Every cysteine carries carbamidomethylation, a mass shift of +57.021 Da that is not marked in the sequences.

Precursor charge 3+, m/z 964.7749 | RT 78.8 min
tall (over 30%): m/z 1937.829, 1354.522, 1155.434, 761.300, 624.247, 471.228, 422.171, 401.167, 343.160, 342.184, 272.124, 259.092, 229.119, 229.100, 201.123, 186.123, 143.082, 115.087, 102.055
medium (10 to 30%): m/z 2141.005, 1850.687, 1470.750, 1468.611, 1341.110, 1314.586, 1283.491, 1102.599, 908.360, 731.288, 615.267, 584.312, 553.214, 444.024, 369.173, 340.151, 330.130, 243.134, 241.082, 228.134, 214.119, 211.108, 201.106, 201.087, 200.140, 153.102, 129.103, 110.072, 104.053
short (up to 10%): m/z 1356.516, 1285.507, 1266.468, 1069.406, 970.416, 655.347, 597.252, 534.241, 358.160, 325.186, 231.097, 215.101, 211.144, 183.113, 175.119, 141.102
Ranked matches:
1. AAEEVDLNLPMLELAQSCFHAMCDK: 99%
Modified residues: only the fixed ones | Elemental formula: C122H194N32O41S4 | Monoisotopic mass: 2891.2962 Da | Protein: NAD(P)-dependent oxidoreductase (ykwC, A0A0B7GUF0) | Location: 251-275 | Order not fixed by the main ion series: V5-D6, L7-L9, P10-L14, S17-C18, C23-K25
What each peak is: immonium E at 102.055, immonium M at 104.053, immonium H at 110.072, a2 at 115.087, y1-H2O at 129.103, b2 at 143.082, internal-LN-CO at 200.140, internal-AE at 201.087, internal-PM-CO at 201.106, internal-EV-CO at 201.123, internal-EV-H2O at 211.108, internal-LP at 211.144, internal-VD at 215.101, internal-LN at 228.134, internal-PM at 229.100, internal-EV at 229.119, internal-EE-CO at 231.097, internal-EE-H2O at 241.082, internal-LE at 243.134, internal-EE at 259.092, b3 at 272.124, internal-NLP at 325.186, internal-AEE at 330.130, internal-EEV-H2O at 340.151, internal-LPM at 342.184, internal-DLN at 343.160, internal-EEV at 358.160, b4 at 401.167, y3 at 422.171, internal-PMLE at 471.228, y4 at 553.214, internal-PMLEL at 584.312, b6-H2O at 597.252, b6 at 615.267, y5 at 624.247, internal-PMLELA at 655.347, y6 at 761.300, y7 at 908.360, y9 at 1155.434, y10-NH3 at 1266.468, y10 at 1283.491, y11 at 1354.522, y16 at 1937.829

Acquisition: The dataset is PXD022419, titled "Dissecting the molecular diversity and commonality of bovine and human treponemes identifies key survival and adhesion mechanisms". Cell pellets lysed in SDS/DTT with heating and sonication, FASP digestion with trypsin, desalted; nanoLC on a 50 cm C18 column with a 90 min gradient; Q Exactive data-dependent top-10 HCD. Conditions of this sample: material: cell pellet. Digest: trypsin. Mass spectrometer used: Q Exactive.